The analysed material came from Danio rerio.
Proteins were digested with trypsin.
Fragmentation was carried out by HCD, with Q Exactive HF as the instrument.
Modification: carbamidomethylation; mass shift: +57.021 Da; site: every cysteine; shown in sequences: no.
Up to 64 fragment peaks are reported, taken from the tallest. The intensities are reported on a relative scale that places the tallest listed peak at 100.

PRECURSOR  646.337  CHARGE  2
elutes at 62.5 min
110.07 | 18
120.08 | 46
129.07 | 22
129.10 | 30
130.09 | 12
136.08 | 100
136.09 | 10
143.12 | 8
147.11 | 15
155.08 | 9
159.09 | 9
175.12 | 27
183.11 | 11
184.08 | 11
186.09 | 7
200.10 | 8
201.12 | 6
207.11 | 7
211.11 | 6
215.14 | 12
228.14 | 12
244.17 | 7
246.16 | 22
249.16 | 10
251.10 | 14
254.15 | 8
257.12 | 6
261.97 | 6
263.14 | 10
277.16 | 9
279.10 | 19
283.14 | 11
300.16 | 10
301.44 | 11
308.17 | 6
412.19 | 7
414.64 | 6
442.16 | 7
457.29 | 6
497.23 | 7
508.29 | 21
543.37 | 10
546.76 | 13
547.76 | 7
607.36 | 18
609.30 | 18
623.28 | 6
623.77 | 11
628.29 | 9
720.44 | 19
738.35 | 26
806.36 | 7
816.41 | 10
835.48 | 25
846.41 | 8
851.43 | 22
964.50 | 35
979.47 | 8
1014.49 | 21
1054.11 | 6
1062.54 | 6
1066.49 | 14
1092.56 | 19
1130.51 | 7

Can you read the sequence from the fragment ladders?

A precursor at m/z 646.337 with charge 2+ means a neutral mass of 1290.659 Da.

Stepping through the y ions from the C-terminus, beginning from water plus a proton (19.018):
y1 175.12: +156.10 = R
y? 508.29: +333.17 = a gap (residues unknown)
y? 607.36: +99.07 = V
y? 720.44: +113.08 = L/I
y? 835.48: +115.04 = D
y? 964.50: +129.02 = E
y? 1092.56: +128.06 = a mass that would fit Q, or A + G
The last y ion falls 199.11 short of MH+, which corresponds to a mass that would fit A + Q

The b-ion series, read from the N-terminus, with a start of 1.007 (one proton):
b? 129.07: +128.06 = a mass that would fit Q, or A + G
b? 200.10: +71.03 = A
b? 257.12: +57.02 = G

Joining the ladders at b 257.12 and y 964.50: 71.05 = A

So far the sequence reads {128.06}AGAEDLV{333.17}R, with masses in place of the unread parts. Read L as L or I.

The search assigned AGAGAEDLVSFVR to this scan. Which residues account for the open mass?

The gap of 128.06 is AG, calculated 128.059.
The gap of 333.17 is SFV, calculated 333.169.
The peptide's calculated mass is 1290.657 Da.

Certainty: secure, 99%
Fragment annotation: {"F immonium": 120.08, "b2": 129.07, "y1": 175.12, "int. GAG": 186.09, "b3": 200.10, "b4": 257.12, "y4": 508.29, "y5": 607.36, "y6": 720.44, "y7": 835.48, "y8": 964.50, "y10": 1092.56}
Apparently also in the isolation window: YDYLEFTDAR (2+, m/z 646.79): y2 246.16, b2 279.10, b3 442.16, y5 609.30, y6 738.35, y7 851.43, y8 1014.49